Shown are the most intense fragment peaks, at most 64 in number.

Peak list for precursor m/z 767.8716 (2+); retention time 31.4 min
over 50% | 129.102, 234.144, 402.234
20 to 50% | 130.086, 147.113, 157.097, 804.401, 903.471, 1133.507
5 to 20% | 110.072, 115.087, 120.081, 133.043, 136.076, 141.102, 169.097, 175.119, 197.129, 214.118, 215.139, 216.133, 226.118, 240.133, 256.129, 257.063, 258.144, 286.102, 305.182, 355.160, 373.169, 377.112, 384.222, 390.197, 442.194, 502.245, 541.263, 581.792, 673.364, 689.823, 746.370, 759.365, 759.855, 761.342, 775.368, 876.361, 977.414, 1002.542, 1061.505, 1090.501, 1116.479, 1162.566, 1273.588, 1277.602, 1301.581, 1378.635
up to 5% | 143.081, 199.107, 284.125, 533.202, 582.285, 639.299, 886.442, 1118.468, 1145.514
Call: (carb)-LTDC(cam)VVMRDPASK, probability 99%
Matched intensity: 73% | Bonds covered: 11 of 12 | Protein: Heterogeneous nuclear ribonucleoproteins A2/B1 (HNRNPA2B1, P22626) | Residues: 47-59 | Taxon: Homo sapiens | Neutral mass: 1533.729 Da | Residues the ladder does not order: R8-D9
Ion assignments: 129.102: a1; 130.086: y1-NH3; 133.043: imm C(cam); 141.102: int(PA-CO); 147.113: y1; 157.097: b1; 169.097: int(PA); 216.133: y2-H2O; 234.144: y2; 240.133: b2-H2O; 256.129: int(PAS); 258.144: b2; 284.125: int(DPA); 305.182: y3; 355.160: b3-H2O; 373.169: b3; 377.112: int(TDC(cam)); 384.222: y4-H2O; 402.234: y4; 502.245: int(VMRD); 533.202: b4; 581.792: y10^2+; 639.299: y11^2+; 673.364: y6; 689.823: y12^2+; 759.365: p-NH3^2+; 804.401: y7; 886.442: y8-NH3; 903.471: y8; 1002.542: y9; 1116.479: b9-NH3; 1133.507: b9; 1162.566: y10; 1277.602: y11; 1301.581: b11; 1378.635: y12

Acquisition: The biological source of the sample is Homo sapiens. Conditions of this sample: material: lung tissue; clinical group: lung squamous cell carcinoma tumor; method: label-free LC-MS/MS, Q Exactive, basic reversed-phase fractionation; fraction: bRPLC fraction 01. Peptides were produced with trypsin as the protease. These are HCD spectra.